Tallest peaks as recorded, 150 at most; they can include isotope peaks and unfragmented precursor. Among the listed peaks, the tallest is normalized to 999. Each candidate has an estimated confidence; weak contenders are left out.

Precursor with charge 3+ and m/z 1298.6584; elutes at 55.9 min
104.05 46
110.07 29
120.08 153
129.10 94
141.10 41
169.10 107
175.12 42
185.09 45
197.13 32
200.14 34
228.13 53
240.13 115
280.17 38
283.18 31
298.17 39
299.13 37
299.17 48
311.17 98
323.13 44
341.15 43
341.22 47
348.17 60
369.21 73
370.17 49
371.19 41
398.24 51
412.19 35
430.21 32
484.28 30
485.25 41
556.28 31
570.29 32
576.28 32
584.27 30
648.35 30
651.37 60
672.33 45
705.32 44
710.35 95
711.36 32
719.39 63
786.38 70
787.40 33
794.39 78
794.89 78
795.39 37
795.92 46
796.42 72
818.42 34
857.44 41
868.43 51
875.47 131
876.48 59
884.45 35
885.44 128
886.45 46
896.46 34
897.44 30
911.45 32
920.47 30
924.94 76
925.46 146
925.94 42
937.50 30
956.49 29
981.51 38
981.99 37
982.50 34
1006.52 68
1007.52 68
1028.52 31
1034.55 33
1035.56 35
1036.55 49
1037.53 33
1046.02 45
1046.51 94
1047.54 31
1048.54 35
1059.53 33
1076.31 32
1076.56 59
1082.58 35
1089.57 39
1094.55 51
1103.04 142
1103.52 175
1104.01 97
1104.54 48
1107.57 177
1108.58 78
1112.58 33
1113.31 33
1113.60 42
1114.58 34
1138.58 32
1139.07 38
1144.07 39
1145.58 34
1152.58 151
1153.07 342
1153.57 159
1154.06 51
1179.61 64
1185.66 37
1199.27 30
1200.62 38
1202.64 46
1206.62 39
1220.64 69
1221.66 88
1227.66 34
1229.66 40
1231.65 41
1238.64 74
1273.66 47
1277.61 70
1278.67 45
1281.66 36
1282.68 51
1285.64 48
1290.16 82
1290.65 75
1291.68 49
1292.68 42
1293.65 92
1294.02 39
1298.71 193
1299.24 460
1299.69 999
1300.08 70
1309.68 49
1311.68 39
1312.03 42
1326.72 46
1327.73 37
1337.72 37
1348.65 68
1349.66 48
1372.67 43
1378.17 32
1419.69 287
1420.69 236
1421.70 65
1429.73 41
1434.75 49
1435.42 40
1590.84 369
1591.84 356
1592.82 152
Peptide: [Gln->pyro-Glu]-QVHLDELTRSDAAPAFGGIENVPTTAITMGVATIMGAR (prob. 0.90)
PTMs: cyclisation to pyroglutamate on the N-terminus | Molecular formula: C168H273N47O55S2 | Precursor mass error: +2.1 ppm | Intensity explained: 38% | Backbone bonds with an ion: 20 of 37 | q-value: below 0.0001 | Protein: Glucosamine-6-phosphate deaminase (nagB, B2UN29)
Fragment matches: imm. M 104.05; imm. H 110.07; imm. F 120.08; y1 175.12; int GGI 228.13; int AAP 240.13; int VPT-H2O 280.17; int VPT 298.17; int NVP 311.17; b3 348.17; int PTTA 371.19; int PAFGG 430.21; int PTTAI 484.28; b5 576.28; y6 648.35; b6 705.32; b13^2 710.35; y7 719.39; b15^2 794.39; b15^2 13C 794.89; b15^2 13C2 795.39; y16^2 795.92; y16^2 13C 796.42; y9 875.47; y9 13C 876.48; b18^2 924.94; b19^2 981.51; y10 1006.52; y10 13C 1007.52; b20^2 1046.02; y11-H2O 1089.57; b21^2 1103.04; y11 1107.57; y11 13C 1108.58; y23-NH3^2 1145.58; b22^2 1152.58; y12-H2O 1202.64; y12 1220.64; y12 13C 1221.66; y26^2 1273.66; b11 1277.61; y13 1291.68; y13 13C 1292.68; b12 1348.65; b12 13C 1349.66; b13 1419.69; b13 13C 1420.69; y16 1590.84; y16 13C 1591.84

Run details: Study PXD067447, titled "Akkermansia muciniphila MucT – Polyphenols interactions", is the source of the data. Species sampled: Akkermansia muciniphila ATCC BAA-835. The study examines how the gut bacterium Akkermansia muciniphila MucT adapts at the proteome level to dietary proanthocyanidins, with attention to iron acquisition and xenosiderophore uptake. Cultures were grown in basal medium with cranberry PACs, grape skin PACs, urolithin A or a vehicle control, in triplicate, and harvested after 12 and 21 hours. Protease: trypsin. The instrument in this experiment was Orbitrap Exploris 480; ions were fragmented by HCD.